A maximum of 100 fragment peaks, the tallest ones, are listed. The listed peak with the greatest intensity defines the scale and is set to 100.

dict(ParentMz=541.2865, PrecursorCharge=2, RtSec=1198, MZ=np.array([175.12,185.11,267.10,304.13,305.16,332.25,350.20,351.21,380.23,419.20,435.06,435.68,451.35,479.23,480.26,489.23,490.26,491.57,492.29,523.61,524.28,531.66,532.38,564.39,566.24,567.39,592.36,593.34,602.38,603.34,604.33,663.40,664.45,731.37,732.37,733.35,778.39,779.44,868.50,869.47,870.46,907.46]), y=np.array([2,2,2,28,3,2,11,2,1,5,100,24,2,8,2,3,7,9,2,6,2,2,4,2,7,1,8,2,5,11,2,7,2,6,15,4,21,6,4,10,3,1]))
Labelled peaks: 175.12 [y1]; 304.13 [y2]; 419.20 [y3]; 490.26 [y4]; 603.34 [y5]; 732.37 [y6]; 869.47 [y7]; 435.06 [y7(2+)]; 491.57 [y8(2+)]; 350.20 [b3]; 479.23 [b4]; 592.36 [b5]; 663.40 [b6]; 778.39 [b7]; 907.46 [b8]; 332.25 [b3-18]; 185.11 [a2]; 532.38 [prec-18(2+)]; 351.21 [b3 13C]; 480.26 [b4 13C]; 593.34 [b5 13C]; 604.33 [y5 13C]; 664.45 [b6 13C]; 733.35 [y6 13C]; 779.44 [b7 13C]; 870.46 [y7 13C]
Candidates, best first:
- VIHELAN[Deamidated]ER (very strong)
Mods: deamidation on N7
Calculated mass: 1080.5564 Da
Bond coverage: 8 of 8
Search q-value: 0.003
Protein match: DNA topoisomerase 2-beta (TOP2B, Q02880)
Protein positions: 309-317
Species: Homo sapiens
Neutral mass: 1080.558 Da
Residues whose order the peaks leave open: none

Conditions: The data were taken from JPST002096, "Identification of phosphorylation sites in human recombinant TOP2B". The sample under study is from Homo sapiens. Recorded for this sample: strain: HEK293 (protein source); material: recombinant deubiquitinated TOP2B protein, gel band; treatment: none (ERK storage buffer); method: nano C18 LC-MS/MS, LTQ-Orbitrap Velos Pro, CID top-10. Protease: trypsin. The data were collected using CID fragmentation. Fragments were measured at unit resolution, so match them within 0.5 m/z.